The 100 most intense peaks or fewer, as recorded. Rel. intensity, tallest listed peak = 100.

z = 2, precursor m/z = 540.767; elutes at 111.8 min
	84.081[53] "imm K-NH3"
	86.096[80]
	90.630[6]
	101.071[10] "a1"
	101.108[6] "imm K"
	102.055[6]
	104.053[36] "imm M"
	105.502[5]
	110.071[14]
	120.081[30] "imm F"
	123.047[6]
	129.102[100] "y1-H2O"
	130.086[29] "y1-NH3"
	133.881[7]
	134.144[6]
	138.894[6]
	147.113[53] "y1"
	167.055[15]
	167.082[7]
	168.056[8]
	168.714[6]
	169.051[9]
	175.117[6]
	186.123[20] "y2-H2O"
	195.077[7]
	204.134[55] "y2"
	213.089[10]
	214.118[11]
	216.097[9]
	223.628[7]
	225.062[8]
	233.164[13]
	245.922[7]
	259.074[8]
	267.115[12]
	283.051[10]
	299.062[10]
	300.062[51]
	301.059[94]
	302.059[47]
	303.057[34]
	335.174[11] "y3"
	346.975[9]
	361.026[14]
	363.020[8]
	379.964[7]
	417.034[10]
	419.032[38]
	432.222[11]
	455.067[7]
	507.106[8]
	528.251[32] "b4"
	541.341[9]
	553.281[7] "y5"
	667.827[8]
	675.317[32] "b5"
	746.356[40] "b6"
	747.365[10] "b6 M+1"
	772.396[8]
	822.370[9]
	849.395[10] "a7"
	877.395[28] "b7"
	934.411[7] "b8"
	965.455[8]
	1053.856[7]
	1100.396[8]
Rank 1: (+57.02)-ARQDFAMGK (35%); ARQD(+57.02)FAMGK (20%); other (45%)
Positional isomers that this scan does not fully resolve.
Observed mass: 1079.519 Da

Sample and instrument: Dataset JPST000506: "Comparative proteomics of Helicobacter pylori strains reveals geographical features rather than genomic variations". Experimental condition: organism: Helicobacter pylori. Digest: trypsin.